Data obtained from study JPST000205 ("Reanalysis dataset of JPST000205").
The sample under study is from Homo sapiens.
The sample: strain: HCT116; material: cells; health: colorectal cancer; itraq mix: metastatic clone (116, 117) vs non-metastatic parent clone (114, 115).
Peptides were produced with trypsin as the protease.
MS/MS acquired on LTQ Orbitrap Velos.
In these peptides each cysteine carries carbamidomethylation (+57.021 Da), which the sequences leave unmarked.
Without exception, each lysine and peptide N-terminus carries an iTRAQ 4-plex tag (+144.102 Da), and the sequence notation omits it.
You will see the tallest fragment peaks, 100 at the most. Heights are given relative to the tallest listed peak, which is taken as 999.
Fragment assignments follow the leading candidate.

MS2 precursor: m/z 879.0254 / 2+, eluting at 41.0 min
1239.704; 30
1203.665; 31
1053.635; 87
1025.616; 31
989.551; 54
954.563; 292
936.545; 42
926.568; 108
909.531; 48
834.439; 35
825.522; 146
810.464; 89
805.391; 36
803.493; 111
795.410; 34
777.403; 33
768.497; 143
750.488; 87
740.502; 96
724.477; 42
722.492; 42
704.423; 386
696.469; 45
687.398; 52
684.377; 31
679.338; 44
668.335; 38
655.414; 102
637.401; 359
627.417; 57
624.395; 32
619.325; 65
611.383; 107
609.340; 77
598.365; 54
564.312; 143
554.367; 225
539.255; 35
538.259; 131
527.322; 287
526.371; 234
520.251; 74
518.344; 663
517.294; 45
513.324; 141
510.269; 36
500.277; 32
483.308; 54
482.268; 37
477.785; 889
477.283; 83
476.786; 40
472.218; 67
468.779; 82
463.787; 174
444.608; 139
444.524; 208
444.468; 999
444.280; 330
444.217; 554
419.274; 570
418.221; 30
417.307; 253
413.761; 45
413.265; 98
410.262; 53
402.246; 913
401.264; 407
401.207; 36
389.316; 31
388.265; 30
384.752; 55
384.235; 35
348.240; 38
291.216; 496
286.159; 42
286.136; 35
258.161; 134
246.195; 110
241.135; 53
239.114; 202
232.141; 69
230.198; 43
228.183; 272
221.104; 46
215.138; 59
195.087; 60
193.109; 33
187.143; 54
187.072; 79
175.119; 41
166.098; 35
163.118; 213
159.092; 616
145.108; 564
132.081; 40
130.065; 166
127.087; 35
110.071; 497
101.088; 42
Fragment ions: {"y1 +K": 291.216, "y2 +Q": 419.274, "y3 +V": 518.344, "y4 +W": 704.423, "y5 +V": 803.493, "y5^2": 402.246, "y7 +GE": 989.551, "b1 +K": 417.307, "b2 +H": 554.367, "b3 +T": 655.414, "b4 +L": 768.497, "b5 +G": 825.522, "b5^2": 413.265, "b6 +E": 954.563, "b6^2": 477.785, "b7 +V": 1053.635, "b7^2": 527.322, "b8 +W": 1239.704, "y2-H2O": 401.264, "y4-NH3": 687.398, "b3-H2O": 637.401, "b4-H2O": 750.488, "b6-H2O": 936.545, "b6-H2O^2": 468.779, "a1": 389.316, "a2": 526.371, "a3": 627.417, "a4": 740.502, "a6": 926.568, "GE internal": 187.072, "TL-CO internal": 187.143, "TL internal": 215.138, "HT-H2O internal": 221.104, "HT internal": 239.114, "VW-CO internal": 258.161, "GEV internal": 286.136, "VW internal": 286.159, "TLGE internal": 401.207, "GEVW internal": 472.218, "imm. H": 110.071, "imm. W": 159.092, "tag ion": 145.108, "b5^2 iso1": 413.761}
Ranked matches:
1. KHTLGEVWVQK | firm
Chemical formula: C73[13C]9H133N20[15N]3O19
Precursor error: +0.1 ppm
Share of listed intensity explained: 63%
Cleavages seen: 10 of 10
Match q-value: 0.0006
Species: Homo sapiens
Precursor neutral mass: 1756.036 Da